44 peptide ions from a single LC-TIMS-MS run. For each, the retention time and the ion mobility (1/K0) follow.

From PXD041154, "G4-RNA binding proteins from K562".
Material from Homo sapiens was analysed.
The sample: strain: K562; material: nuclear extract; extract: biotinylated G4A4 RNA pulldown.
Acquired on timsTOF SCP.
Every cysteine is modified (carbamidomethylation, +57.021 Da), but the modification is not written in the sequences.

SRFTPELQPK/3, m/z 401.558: 15.8 min, 1/K0 0.739
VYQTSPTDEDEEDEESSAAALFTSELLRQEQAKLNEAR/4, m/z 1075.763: 40.2 min, 1/K0 1.174
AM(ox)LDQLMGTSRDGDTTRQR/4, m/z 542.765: 17.9 min, 1/K0 0.826
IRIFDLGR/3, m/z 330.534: 27.0 min, 1/K0 0.695
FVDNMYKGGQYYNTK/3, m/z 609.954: 19.2 min, 1/K0 0.819
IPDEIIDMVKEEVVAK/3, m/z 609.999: 38.7 min, 1/K0 0.860
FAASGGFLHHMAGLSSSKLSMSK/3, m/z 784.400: 25.3 min, 1/K0 1.005
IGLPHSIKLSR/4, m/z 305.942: 19.5 min, 1/K0 0.686
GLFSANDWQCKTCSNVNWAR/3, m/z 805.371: 29.7 min, 1/K0 0.897
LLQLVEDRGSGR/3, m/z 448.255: 19.7 min, 1/K0 0.802
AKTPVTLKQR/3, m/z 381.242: 7.8 min, 1/K0 0.735
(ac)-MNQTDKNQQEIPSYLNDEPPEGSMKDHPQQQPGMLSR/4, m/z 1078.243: 25.1 min, 1/K0 1.114
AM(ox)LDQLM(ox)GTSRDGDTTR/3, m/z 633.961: 15.2 min, 1/K0 0.840
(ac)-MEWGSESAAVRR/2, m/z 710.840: 24.9 min, 1/K0 1.003
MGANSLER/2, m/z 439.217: 12.6 min, 1/K0 0.761
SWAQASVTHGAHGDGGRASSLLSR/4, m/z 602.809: 17.5 min, 1/K0 0.880
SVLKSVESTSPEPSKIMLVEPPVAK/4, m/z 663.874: 26.6 min, 1/K0 0.962
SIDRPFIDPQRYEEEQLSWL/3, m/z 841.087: 40.7 min, 1/K0 0.909
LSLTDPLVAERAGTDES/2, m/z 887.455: 30.2 min, 1/K0 1.058
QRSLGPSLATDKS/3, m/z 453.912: 14.1 min, 1/K0 0.713
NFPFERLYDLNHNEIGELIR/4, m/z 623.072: 39.9 min, 1/K0 0.828
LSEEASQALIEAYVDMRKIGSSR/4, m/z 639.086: 39.1 min, 1/K0 0.869
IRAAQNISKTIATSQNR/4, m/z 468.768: 14.3 min, 1/K0 0.793
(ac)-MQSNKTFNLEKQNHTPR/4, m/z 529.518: 16.2 min, 1/K0 0.787
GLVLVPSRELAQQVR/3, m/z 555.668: 25.7 min, 1/K0 0.835
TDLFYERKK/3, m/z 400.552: 13.9 min, 1/K0 0.677
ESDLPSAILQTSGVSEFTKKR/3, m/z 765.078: 30.6 min, 1/K0 0.944
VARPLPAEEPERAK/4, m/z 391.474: 10.6 min, 1/K0 0.724
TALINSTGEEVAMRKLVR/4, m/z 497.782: 24.7 min, 1/K0 0.793
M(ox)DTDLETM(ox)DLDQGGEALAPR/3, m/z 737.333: 25.2 min, 1/K0 0.932
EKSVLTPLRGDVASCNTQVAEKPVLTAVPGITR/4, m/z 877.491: 26.6 min, 1/K0 1.073
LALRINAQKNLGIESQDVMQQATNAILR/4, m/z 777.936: 36.6 min, 1/K0 0.994
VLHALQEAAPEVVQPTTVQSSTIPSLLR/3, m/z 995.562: 33.2 min, 1/K0 1.037
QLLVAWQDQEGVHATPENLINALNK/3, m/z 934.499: 38.2 min, 1/K0 0.999
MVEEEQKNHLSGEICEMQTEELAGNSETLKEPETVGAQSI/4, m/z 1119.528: 29.8 min, 1/K0 1.007
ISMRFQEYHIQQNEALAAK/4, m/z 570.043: 23.1 min, 1/K0 0.791
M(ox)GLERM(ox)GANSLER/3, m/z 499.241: 12.4 min, 1/K0 0.717
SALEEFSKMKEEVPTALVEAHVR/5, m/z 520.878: 32.3 min, 1/K0 0.833
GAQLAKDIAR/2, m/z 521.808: 12.4 min, 1/K0 0.864
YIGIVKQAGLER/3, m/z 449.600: 20.0 min, 1/K0 0.740
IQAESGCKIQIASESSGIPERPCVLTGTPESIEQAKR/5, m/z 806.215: 24.1 min, 1/K0 1.024
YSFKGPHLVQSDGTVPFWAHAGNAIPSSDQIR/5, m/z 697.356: 30.6 min, 1/K0 0.962
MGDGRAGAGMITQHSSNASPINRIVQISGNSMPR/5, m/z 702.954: 26.9 min, 1/K0 0.924
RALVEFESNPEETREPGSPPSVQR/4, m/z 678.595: 20.1 min, 1/K0 0.905